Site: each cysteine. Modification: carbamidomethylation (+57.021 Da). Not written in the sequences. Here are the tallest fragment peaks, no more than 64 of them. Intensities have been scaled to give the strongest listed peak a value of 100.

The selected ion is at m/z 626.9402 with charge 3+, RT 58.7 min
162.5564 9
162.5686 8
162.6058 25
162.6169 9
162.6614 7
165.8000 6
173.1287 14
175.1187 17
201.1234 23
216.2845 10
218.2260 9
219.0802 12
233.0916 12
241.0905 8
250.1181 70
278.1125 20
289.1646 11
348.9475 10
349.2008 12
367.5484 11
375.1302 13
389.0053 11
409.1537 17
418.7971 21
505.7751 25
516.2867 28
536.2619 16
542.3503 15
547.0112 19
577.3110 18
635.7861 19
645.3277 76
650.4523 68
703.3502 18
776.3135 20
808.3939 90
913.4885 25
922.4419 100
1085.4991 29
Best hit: NYMSNPSYNYEQVNR
Assignment confidence: very strong, 99%
Other contenders: none found
Modifications: none | Explained intensity: 51% | Bonds covered: 9 of 14 | Measured neutral mass: 1877.799 Da | Order not shown by the fragments: N1-Y2, S4-S7, Q12-V13
Fragment assignments:
162.5564 9 n/a
162.5686 8 n/a
162.6058 25 n/a
162.6169 9 n/a
162.6614 7 n/a
165.8000 6 n/a
173.1287 14 n/a
175.1187 17 y1
201.1234 23 n/a
216.2845 10 n/a
218.2260 9 n/a
219.0802 12 MS internal
233.0916 12 n/a
241.0905 8 n/a
250.1181 70 a2
278.1125 20 b2
289.1646 11 y2
348.9475 10 n/a
349.2008 12 n/a
367.5484 11 n/a
375.1302 13 n/a
389.0053 11 n/a
409.1537 17 b3
418.7971 21 n/a
505.7751 25 n/a
516.2867 28 y4
536.2619 16 n/a
542.3503 15 n/a
547.0112 19 n/a
577.3110 18 n/a
635.7861 19 n/a
645.3277 76 y5
650.4523 68 n/a
703.3502 18 n/a
776.3135 20 n/a
808.3939 90 y6
913.4885 25 n/a
922.4419 100 y7
1085.4991 29 y8

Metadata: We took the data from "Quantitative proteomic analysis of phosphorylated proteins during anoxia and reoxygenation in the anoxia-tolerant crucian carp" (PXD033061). Organism(s): Carassius carassius. Sample details: material: brain; extract: phosphopeptides (TiO2 enrichment). Digestion: trypsin. For these measurements the instrument was Q Exactive.